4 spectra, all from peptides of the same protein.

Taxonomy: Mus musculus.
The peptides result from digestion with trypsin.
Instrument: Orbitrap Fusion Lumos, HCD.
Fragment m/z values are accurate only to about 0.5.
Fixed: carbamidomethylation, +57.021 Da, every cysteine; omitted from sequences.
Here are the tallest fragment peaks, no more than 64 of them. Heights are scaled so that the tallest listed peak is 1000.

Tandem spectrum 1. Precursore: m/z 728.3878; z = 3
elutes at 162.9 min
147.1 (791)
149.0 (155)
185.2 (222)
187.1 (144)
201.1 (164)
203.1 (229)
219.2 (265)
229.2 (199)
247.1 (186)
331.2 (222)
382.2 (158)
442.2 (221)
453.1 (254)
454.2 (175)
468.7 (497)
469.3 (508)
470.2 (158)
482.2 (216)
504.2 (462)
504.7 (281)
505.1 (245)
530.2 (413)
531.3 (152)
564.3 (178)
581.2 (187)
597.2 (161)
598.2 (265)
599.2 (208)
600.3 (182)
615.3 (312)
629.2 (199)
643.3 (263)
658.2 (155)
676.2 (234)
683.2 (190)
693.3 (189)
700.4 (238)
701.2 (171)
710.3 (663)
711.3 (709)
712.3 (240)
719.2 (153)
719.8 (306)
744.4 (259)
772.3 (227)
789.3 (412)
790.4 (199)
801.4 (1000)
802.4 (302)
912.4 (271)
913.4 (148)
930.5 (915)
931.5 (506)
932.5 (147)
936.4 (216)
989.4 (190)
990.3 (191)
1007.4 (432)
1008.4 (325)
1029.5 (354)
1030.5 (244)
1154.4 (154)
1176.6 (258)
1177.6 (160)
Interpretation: M[Oxidation]TENALLFAFVEGTLAQAIK
Confidence in the match: almost certain
Fragment matches: 147.1: y1, 331.2: y3, 530.2: y5, 643.3: y6, 744.4: y7, 801.4: y8, 930.5: y9, 1029.5: y10, 1176.6: y11, 676.2: b6, 789.3: b7, 936.4: b8, 468.7: b8++, 1007.4: b9, 504.2: b9++, 1154.4: b10, 442.2: y4-NH3, 912.4: y9-H2O, 658.2: b6-H2O, 989.4: b9-H2O, 711.3: b13-H2O++, 531.3: y5 M+1, 790.4: b7 M+1, 802.4: y8 M+1, 931.5: y9 M+1, 1008.4: b9 M+1, 1030.5: y10 M+1, 1177.6: y11 M+1

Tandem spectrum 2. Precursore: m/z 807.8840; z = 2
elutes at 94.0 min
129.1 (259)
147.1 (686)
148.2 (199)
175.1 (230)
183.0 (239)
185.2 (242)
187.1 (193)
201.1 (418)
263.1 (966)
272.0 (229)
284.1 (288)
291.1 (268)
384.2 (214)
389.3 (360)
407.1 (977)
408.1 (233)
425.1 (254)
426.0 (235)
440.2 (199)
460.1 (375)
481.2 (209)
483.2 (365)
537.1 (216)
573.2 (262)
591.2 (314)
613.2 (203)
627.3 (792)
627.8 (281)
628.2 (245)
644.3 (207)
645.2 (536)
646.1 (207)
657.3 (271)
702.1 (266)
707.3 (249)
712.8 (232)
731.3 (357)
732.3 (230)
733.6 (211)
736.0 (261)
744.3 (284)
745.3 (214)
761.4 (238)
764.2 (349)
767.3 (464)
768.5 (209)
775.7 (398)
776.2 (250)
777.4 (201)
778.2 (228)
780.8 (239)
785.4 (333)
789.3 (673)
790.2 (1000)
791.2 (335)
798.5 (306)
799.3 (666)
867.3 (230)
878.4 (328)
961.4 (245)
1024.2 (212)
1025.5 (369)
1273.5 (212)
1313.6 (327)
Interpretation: TTVCQM[Oxidation]FSALANQK
Confidence in the match: almost certain
Fragment matches: 147.1: y1, 389.3: y3, 460.1: y4, 644.3: y6, 731.3: y7, 878.4: y8, 1025.5: y9, 1313.6: y11, 657.3: y11++, 129.1: y1-H2O, 185.2: b2-H2O, 284.1: b3-H2O, 867.3: b7-NH3, 175.1: a2, 573.2: b5-NH3 or y5, 798.5: p-H2O++

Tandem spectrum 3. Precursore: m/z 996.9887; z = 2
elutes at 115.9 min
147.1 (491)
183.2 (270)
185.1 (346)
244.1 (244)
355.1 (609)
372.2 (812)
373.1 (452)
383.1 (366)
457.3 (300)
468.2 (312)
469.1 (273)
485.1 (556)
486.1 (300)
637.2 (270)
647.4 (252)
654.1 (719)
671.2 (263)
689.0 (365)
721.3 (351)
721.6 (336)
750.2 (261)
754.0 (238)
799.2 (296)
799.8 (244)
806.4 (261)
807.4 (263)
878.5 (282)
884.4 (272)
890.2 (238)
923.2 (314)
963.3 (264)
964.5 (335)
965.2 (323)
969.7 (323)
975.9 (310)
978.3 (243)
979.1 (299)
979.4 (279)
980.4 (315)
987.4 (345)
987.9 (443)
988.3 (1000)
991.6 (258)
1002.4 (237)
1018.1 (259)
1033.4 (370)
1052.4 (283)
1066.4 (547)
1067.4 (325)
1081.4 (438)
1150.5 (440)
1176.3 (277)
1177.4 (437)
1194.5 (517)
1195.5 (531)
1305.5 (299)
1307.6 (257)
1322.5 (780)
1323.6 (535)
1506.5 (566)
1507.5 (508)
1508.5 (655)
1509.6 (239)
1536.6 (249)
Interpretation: QDQLWQQSTAGLTEM[Oxidation]LK
Confidence in the match: almost certain
Fragment matches: 147.1: y1, 637.2: y5, 750.2: y6, 807.4: y7, 878.5: y8, 979.4: y9, 1066.4: y10, 1194.5: y11, 1322.5: y12, 1508.5: y13, 244.1: b2, 372.2: b3, 485.1: b4, 671.2: b5, 799.2: b6, 1305.5: y12-NH3, 355.1: b3-NH3, 468.2: b4-NH3, 654.1: b5-NH3, 988.3: p-H2O++, 1067.4: y10 M+1, 1323.6: y12 M+1, 1509.6: y13 M+1

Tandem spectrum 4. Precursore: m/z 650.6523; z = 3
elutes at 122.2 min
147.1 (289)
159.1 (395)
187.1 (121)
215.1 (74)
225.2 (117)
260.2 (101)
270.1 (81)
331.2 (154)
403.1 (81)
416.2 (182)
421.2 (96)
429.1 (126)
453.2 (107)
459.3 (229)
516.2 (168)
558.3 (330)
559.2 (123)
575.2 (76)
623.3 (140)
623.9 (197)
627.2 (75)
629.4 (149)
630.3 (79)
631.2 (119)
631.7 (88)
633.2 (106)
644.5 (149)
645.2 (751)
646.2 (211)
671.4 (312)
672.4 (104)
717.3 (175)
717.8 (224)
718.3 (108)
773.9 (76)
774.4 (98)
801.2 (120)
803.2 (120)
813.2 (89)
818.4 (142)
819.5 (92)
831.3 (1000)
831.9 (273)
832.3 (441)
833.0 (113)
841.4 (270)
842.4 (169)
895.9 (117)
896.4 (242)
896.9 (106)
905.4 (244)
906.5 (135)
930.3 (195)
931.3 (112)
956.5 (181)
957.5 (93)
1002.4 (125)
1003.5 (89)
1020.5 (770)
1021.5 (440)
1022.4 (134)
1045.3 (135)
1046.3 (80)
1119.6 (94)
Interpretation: SHGSFEWVDSM[Oxidation]LVQALK
Confidence in the match: almost certain
Fragment matches: 147.1: y1, 260.2: y2, 331.2: y3, 459.3: y4, 558.3: y5, 671.4: y6, 818.4: y7, 905.4: y8, 453.2: y8++, 1020.5: y9, 1119.6: y10, 717.8: y12++, 225.2: b2, 516.2: b5, 645.2: b6, 831.3: b7, 416.2: b7++, 930.3: b8, 1045.3: b9, 1002.4: y9-H2O, 627.2: b6-H2O, 813.2: b7-H2O, 631.2: b11-H2O++, 159.1: imm(W), 559.2: y5 M+1, 646.2: b6 M+1, 672.4: y6 M+1, 819.5: y7 M+1, 906.5: y8 M+1, 931.3: b8 M+1, 1003.5: y9-H2O M+1, 1021.5: y9 M+1, 1046.3: b9 M+1

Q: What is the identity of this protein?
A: Midasin (Mdn1, A2ANY6).